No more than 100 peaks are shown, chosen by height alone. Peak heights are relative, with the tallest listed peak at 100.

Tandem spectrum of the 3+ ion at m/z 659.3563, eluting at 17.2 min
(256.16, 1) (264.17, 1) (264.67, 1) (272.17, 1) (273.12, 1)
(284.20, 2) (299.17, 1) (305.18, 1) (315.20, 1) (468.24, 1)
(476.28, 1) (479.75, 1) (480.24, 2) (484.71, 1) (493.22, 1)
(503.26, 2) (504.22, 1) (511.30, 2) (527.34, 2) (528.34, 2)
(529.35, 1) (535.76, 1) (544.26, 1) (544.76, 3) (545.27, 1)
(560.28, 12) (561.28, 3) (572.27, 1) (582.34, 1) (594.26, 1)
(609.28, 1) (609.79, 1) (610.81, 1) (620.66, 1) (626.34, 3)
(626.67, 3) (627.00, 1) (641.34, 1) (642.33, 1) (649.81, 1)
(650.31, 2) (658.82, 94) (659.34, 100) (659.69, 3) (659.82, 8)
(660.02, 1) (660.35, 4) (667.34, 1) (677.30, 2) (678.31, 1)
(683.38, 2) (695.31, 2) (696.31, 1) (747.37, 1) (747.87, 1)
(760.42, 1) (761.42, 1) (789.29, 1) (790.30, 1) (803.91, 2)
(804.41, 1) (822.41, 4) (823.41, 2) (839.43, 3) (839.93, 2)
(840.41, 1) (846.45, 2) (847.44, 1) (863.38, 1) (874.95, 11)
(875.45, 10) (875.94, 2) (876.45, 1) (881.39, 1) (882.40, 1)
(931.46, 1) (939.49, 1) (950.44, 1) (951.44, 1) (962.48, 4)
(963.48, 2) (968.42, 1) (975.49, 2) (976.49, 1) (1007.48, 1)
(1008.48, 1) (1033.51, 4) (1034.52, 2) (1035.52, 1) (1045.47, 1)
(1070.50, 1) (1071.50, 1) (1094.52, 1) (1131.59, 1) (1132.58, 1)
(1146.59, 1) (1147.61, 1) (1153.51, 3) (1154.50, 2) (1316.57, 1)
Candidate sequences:
- VKAAIQAGRDDLAAQYASK, probability 0.99
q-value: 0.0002; Precursor neutral mass: 1975.047 Da; Order not shown by the fragments: Q6-A13, A14-Q15, A17-K19
Ion assignments:
y3	305.18
y4	468.24
y6	667.34
y14 2+	747.37
y15 2+	803.91
y16 2+	839.43
y17 2+	874.95
y18 3+	626.34
y6-NH3	650.31
y18 3+ 13C	626.67
y18 3+ 13C2	627.00
y14 2+ 13C	747.87
y15 2+ 13C	804.41
y16 2+ 13C	839.93
Likely co-fragmented peptide: VAIASDGQVSLEK [z=2] - b3 284.20, y4 476.28, y7 760.42, y8 875.45, y9 962.48, y10 1033.51

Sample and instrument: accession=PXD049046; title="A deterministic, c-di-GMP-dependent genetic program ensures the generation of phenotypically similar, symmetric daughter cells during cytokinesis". Source organism: Myxococcus xanthus. Cells with biotin 100 µM and cephalexin 35 µg/ml for 4 h; RIPA lysis, streptavidin bead enrichment, on-bead trypsin digest, C18 desalting; nanoLC C18 40 min gradient, Orbitrap Exploris 480, data-dependent acquisition. Experimental condition: material: cells; treatment: biotin 100 µM and cephalexin 35 µg/ml; time: 4 h; medium: 1% CTT liquid medium; extract: streptavidin enrichment of biotinylated proteins, on-bead tryptic digest. Digest: trypsin. Which instrument and fragmentation? Orbitrap Exploris 480 and HCD.